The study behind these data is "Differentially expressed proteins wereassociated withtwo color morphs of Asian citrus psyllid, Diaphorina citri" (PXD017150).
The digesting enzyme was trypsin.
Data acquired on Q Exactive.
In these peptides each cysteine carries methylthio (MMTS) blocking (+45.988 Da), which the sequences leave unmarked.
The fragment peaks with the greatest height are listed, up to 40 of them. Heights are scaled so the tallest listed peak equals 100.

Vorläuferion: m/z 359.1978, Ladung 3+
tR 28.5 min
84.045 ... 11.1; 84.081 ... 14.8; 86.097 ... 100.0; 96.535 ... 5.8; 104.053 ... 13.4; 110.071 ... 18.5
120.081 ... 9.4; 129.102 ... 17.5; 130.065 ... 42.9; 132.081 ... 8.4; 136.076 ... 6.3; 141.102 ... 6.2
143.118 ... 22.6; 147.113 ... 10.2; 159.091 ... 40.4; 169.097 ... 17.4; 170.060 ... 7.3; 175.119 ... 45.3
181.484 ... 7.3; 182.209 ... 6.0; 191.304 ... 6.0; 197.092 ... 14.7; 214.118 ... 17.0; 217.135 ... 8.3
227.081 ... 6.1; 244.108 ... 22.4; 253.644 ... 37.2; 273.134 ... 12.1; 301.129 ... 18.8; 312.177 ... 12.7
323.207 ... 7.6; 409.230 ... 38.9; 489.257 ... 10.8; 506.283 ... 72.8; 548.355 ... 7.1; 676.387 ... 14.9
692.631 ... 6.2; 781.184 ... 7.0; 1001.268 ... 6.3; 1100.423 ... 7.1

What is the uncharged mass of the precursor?
Mass (neutral) 1074.572 Da, computed as (m/z − 1.00728) × 3.

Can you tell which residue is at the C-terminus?
Arginine (R)

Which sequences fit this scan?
{"VNWGIPPHR": "confident, 99%"}

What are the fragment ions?
86.10 immonium L/I, 110.07 immonium H, 159.09 immonium W, 175.12 y1, 197.09 b2-17, 214.12 b2, 244.11 internal WG, 253.64 y4^2+, 273.13 internal NW-28, 301.13 internal NW, 312.18 y2, 409.23 y3, 489.26 y4-17, 506.28 y4, 676.39 y6